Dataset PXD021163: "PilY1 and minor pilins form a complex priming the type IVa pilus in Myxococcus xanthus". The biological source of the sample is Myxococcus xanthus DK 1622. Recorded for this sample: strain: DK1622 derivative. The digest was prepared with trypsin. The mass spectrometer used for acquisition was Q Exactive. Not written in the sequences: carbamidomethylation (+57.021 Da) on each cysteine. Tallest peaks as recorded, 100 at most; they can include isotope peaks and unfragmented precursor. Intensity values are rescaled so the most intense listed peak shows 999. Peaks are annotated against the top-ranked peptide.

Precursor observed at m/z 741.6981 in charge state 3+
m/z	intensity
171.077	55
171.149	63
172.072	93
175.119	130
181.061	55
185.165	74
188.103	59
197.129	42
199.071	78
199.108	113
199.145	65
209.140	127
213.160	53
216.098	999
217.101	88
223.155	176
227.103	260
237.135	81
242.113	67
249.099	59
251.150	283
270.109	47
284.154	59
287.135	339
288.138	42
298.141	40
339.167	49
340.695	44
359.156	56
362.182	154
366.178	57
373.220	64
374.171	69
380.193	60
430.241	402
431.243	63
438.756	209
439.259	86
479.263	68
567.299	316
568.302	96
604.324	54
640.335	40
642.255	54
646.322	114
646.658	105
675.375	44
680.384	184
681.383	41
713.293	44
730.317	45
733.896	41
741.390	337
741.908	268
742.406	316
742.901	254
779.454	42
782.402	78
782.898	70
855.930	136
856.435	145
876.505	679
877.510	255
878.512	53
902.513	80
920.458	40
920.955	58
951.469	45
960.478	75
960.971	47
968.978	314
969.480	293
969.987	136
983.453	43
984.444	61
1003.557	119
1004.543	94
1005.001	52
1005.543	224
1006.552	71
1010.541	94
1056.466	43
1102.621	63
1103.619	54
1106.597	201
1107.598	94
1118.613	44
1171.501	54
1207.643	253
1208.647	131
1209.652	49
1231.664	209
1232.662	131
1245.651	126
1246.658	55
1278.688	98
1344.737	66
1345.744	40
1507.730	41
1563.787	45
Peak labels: 175.119 = y1, 373.220 = y3, 430.241 = y4, 567.299 = y5, 284.154 = y5(2+), 680.384 = y6, 340.695 = y6(2+), 779.454 = y7, 876.505 = y8, 438.756 = y8(2+), 1005.543 = y9, 1106.597 = y10, 1207.643 = y11, 604.324 = y11(2+), 1278.688 = y12, 1563.787 = y15, 782.402 = y15(2+), 855.930 = y16(2+), 920.458 = y17(2+), 968.978 = y18(2+), 646.322 = y18(3+), 216.098 = b2, 287.135 = b3, 199.071 = b2-NH3, 270.109 = b3-NH3, 366.178 = b4-H2O, 188.103 = a2, 172.072 = int. GN, 185.165 = int. VL-CO, 197.129 = int. PV, 199.108 = int. PT, 213.160 = int. VL, 223.155 = int. LH-CO, 227.103 = int. PE, 251.150 = int. LH, 298.141 = int. APE, 374.171 = int. PEF, 439.259 = int. EPVL, 217.101 = b2+i, 288.138 = b3+i, 431.243 = y4+i, 568.302 = y5+i, 646.658 = y18(3+)+i, 681.383 = y6+i, 782.898 = y15(2+)+i, 856.435 = y16(2+)+i, 877.510 = y8+i, 878.512 = y8+2i, 920.955 = y17(2+)+i, 969.480 = y18(2+)+i, 969.987 = y18(2+)+2i, 1006.552 = y9+i, 1107.598 = y10+i, 1208.647 = y11+i, 1209.652 = y11+2i
ID: TNAPEFGNNATTEPVLHGPTR
Chance of being right: 99%
Other possibilities: -
Error: +0.4 ppm
Explained intensity: 67%
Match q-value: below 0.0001
Protein: Amidase family protein (MXAN_2852, Q1D8G0)
Position in protein: 119-139
Species: Myxococcus xanthus